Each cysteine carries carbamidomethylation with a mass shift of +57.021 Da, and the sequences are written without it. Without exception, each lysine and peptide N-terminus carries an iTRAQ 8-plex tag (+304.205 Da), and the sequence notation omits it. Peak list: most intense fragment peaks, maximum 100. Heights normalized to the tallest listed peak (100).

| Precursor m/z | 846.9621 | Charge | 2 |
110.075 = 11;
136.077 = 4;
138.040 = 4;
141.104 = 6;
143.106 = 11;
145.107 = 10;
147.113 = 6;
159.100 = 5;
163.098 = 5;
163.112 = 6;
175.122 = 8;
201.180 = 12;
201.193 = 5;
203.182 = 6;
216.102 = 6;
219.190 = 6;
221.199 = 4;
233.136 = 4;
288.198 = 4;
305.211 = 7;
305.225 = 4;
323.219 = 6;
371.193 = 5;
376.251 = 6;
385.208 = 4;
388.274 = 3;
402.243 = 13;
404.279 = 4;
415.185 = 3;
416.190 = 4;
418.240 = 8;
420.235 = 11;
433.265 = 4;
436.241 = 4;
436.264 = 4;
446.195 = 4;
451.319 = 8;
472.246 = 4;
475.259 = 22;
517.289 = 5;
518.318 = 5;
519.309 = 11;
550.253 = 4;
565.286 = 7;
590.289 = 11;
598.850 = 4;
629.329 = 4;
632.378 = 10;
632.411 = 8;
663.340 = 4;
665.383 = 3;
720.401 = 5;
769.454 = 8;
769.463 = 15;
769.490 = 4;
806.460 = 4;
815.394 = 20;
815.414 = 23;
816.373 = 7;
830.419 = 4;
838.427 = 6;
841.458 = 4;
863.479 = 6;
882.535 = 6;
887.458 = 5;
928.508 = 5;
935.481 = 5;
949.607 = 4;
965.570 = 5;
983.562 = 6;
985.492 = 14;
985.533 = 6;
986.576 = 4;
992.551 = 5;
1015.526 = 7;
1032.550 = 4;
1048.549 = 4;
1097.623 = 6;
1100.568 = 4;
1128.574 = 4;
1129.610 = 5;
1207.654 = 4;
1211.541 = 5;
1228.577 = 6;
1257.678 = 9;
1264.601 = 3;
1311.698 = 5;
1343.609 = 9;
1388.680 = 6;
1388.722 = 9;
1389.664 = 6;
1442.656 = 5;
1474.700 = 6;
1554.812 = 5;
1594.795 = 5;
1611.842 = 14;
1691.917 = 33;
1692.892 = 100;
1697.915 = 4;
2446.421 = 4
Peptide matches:
1. MELQEIQDNIR: good
Modified residues: only the fixed ones | Formula: C64[13C]7H121N20[15N]O24S | Theoretical neutral mass: 1691.8819 Da | Mass error: +16.4 ppm | Bonds covered: 9 of 10 | Measured neutral mass: 1691.910 Da | Stretches of unproven order: Q7-D8
Fragment matches: parent at 1692.892, y3 at 402.243, y1 at 175.122, y8 at 1015.526, tag ion at 305.211, b2 at 565.286, b9-NH3 at 1388.680, parent-NH3(2+) at 838.427, b5 at 935.481, y7 at 887.458, y6-NH3(2+) at 371.193, b6 at 1048.549, y2 at 288.198, y10(2+) at 629.329

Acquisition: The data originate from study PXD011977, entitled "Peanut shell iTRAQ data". The analysed material came from Arachis hypogaea. Experimental condition: run type: fraction series; material: shell; extract: high-pH reversed-phase peptide fraction; itraq channels: mixed treatment conditions. The proteins underwent trypsin digestion. Mass spectrometer: TripleTOF 5600.